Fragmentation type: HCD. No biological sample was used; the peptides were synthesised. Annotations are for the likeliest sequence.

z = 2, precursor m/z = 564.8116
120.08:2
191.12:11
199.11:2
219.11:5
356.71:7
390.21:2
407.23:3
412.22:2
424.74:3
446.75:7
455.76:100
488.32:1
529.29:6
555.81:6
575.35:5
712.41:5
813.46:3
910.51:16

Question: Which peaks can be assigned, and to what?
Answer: y4 (488.32), y5 +S (575.35), y6 +H (712.41), y6^2 (356.71), y7 +T (813.46), y7^2 (407.23), y8 +P (910.51), y8^2 (455.76), y9^2 +F (529.29), b2 +AF (219.11), y8-18^2 (446.75), a2 (191.12), p-18^2 (555.81), int. PT (199.11), F immonium (120.08)

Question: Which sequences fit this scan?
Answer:
1. AFPTHSLLSR: high

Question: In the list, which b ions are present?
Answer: b2.